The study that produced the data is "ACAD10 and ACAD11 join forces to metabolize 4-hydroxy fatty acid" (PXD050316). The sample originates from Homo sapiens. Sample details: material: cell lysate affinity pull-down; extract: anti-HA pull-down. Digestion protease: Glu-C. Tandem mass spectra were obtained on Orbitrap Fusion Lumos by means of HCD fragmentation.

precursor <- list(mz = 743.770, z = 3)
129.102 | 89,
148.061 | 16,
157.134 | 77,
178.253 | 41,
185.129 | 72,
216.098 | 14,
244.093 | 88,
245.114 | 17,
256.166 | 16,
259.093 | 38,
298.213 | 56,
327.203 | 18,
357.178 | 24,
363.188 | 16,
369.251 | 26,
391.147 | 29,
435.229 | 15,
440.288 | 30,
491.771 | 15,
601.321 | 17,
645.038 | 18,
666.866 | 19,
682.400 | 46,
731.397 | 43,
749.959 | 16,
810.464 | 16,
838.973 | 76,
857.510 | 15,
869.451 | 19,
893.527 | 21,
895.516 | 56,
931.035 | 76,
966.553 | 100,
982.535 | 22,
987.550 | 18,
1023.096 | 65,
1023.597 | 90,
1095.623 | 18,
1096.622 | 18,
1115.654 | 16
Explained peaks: 148.061 y_1 +E, 363.188 y_3 +SK, 731.397 y_7, 987.550 y_9 +KQ, 1115.654 y_10 +K, 810.464 y_14 2+, 838.973 y_15 2+ +G, 895.516 y_16 2+ +L, 931.035 y_17 2+ +A, 966.553 y_18 2+ +A, 1023.096 y_19 2+ +L, 682.400 y_19 3+, 185.129 b_2 +AL, 298.213 b_3 +L, 369.251 b_4 +A, 440.288 b_5 +A, 749.959 b_14 2+, 157.134 a_2, 256.166 LAA internal, 1023.597 y_19 2+ isotope
Rank 1: ALLAALGYKNVKKQPTGLSKE (0.99)
Molecular formula: C101H173N27O29
Backbone bonds with an ion: 11 of 20
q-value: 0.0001
Organism: Homo sapiens